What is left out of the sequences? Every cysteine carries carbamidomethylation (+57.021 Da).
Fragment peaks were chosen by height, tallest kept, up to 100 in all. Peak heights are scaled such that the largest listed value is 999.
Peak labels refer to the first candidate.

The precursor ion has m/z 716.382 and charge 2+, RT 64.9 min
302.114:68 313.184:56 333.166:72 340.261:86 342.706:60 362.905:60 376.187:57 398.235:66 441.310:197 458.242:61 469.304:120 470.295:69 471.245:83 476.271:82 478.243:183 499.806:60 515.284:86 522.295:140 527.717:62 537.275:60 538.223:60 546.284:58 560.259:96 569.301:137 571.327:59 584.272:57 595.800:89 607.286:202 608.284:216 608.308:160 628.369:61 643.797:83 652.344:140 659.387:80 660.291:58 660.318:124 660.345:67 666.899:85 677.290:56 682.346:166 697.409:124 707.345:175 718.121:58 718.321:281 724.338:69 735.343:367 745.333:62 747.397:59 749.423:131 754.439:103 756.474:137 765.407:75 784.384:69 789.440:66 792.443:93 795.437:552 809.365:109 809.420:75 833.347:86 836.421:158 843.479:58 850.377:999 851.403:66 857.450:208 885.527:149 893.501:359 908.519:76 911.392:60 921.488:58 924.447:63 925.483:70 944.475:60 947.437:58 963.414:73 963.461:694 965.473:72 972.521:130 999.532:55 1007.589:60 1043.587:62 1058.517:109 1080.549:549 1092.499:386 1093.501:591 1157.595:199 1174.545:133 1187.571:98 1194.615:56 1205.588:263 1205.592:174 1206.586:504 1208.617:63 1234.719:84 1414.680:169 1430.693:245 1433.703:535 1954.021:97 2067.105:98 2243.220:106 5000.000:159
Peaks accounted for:
ion	m/z
y4	478.24
y5 +E	607.29
y6 +Q	735.34
y7 +D	850.38
y8 +L	963.46
y9 +E	1092.50
y10 +I	1205.59
b3 +LLI	340.26
b4 +E	469.30
b6 +LD	697.41
y6-17	718.32
y7-17	833.35
y10-18	1187.57
a4	441.31
internal IELD	471.25
Leading candidate: LLIELDQETMAR [high]
PTMs: none
Elemental formula: C61H106N16O21S
Neutral mass: 1430.749 Da
Order taken from the database: T9-R12

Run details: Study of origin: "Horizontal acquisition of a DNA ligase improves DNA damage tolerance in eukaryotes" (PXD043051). The sample was taken from Adineta vaga. Experimental condition: material: whole animal soluble protein extract. Cleavage enzyme: trypsin. Acquisition was done on timsTOF Pro.